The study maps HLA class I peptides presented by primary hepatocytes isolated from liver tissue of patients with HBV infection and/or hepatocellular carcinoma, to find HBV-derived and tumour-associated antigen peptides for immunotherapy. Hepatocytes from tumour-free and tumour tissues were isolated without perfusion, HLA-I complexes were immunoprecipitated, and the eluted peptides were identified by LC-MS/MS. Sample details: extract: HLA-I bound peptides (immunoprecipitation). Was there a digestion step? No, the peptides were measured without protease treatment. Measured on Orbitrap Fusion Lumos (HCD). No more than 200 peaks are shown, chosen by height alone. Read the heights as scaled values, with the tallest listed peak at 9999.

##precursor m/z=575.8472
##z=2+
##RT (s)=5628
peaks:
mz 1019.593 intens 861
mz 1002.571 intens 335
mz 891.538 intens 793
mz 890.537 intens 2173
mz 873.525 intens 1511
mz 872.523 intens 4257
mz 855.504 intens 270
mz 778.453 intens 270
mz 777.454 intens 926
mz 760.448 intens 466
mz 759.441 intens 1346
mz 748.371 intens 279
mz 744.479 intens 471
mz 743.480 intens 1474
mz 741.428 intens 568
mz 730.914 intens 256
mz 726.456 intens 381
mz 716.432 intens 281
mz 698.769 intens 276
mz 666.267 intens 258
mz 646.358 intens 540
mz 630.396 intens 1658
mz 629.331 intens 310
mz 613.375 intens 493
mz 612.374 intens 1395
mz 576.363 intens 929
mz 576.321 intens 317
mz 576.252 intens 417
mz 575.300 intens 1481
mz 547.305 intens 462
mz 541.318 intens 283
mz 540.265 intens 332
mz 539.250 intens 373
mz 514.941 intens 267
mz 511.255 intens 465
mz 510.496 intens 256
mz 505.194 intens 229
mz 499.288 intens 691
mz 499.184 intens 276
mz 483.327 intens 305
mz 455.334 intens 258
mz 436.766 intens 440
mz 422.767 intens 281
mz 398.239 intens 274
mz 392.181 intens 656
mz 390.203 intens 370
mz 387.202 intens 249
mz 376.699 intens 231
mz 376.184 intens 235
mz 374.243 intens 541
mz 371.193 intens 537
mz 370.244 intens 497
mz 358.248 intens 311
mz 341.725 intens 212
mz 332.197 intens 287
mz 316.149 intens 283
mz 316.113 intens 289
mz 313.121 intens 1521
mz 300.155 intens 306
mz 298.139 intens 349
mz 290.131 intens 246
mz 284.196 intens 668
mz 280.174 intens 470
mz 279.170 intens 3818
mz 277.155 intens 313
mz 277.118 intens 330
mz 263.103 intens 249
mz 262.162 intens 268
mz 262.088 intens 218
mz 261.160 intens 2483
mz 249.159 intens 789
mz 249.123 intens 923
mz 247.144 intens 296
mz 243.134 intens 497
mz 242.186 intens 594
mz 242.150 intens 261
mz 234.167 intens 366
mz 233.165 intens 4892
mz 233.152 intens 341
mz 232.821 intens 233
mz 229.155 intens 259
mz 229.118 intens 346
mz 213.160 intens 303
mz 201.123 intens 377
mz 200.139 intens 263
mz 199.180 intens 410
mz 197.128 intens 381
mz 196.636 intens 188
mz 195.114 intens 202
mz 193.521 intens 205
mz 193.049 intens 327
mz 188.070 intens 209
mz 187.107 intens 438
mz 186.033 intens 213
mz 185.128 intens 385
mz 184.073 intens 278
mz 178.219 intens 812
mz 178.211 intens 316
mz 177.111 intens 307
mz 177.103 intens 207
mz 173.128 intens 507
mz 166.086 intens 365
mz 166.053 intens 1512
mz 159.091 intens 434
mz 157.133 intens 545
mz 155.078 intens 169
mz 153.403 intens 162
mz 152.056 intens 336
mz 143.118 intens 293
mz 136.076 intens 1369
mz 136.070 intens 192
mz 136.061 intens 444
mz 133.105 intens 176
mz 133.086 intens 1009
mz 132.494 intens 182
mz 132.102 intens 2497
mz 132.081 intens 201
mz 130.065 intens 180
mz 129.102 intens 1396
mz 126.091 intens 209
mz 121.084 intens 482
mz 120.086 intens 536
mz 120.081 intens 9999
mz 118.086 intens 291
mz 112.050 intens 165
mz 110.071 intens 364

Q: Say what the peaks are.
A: y1 132.102 | y2 279.170 | y6 777.454 | y7 890.537 | b2 261.160 | b3 374.243 | b5 630.396 | b6 743.480 | b7 872.523 | b7(2+) 436.766 | b8 1019.593 | y3-H2O 390.203 | y6-H2O 759.441 | b6-NH3 726.456 | b7-NH3 855.504 | b8-NH3 1002.571 | a2 233.165 | int. QI 242.150 | int. LK 242.186 | int. IE 243.134 | int. EF-CO 249.123 | int. EF 277.118 | int. LKQ 370.244 | int. QIE 371.193 | int. LLKQ 483.327 | int. KQIE 499.288 | imm F 120.081 | imm F isotope 121.084 | y1 isotope 133.105 | a2 isotope 234.167 | b2 isotope 262.162 | y2 isotope 280.174 | b6 isotope 744.479 | y6-H2O isotope 760.448 | y6 isotope 778.453 | b7 isotope 873.525 | y7 isotope 891.538

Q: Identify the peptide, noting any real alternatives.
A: FLLKQIEFL, secure

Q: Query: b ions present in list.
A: b2, b3, b5, b6, b7 and b8.

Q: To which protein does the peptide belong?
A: Double-stranded RNA-specific adenosine deaminase (ADAR, P55265), residues 39 to 47.

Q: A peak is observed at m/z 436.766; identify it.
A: m/z 436.766 corresponds to b7(2+), i.e. the first 7 residues (FLLKQIE), charge 2+.

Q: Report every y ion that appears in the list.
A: y1, y2, y6 and y7.